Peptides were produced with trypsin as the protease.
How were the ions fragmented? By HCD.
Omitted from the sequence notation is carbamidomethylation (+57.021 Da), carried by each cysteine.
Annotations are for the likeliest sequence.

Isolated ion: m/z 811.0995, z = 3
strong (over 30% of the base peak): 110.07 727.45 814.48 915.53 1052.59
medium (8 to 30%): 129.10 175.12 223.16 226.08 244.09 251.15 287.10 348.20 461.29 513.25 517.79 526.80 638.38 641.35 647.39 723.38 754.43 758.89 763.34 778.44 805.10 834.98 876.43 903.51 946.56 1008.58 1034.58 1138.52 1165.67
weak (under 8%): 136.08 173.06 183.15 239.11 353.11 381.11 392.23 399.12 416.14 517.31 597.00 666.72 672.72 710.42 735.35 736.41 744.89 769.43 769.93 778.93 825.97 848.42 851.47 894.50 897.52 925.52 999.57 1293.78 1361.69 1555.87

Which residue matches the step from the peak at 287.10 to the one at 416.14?
A difference of 129.04 is observed; it matches glutamine (Q) with deamidation, residue mass 129.04.

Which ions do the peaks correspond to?
y1+ +R at 175.12; y4+ +TQI at 517.31; y6+ +PL at 727.45; y7+ +S at 814.48; y8+ +T at 915.53; y9+ +H at 1052.59; y9++ at 526.80; y10+ +L at 1165.67; y11+ +K at 1293.78; y11++ at 647.39; y13+ +FD at 1555.87; y13++ at 778.44; y14++ +I at 834.98; y15++ +H at 903.51; y17++ +PL at 1008.58; b2+ +GD at 173.06; b3+ +N at 287.10; b4+ +Q[Deamidated] at 416.14; b7+ +PLH at 763.34; b8+ +I at 876.43; b10+ +FD at 1138.52; b13++ +KLH at 758.89; y6-NH3+ at 710.42; y8-H2O+ at 897.52; y9-H2O+ at 1034.58; y9-H2O++ at 517.79; y11-H2O++ at 638.38; y13-H2O++ at 769.43; y13-NH3++ at 769.93; y14-H2O++ at 825.97; y15-H2O++ at 894.50; y17-H2O++ at 999.57; b4-NH3+ at 399.12; b12-H2O+ at 1361.69; a7+ at 735.35; a8+ at 848.42; p-H2O+++ at 805.10; int. LH-CO at 223.16; int. HT at 239.11; int. NQ[Deamidated] at 244.09; int. LH at 251.15; int. PLH at 348.20; int. PLHI at 461.29; int. PLHIFD at 723.38; imm H at 110.07

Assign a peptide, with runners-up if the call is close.
GDNQ[Deamidated]PLHIFDKLHTSPLTQIR
Match probability: 90%
Runners-up: GDN[Deamidated]QPLHIFDKLHTSPLTQIR [5%]
These differ only in where the modification sits.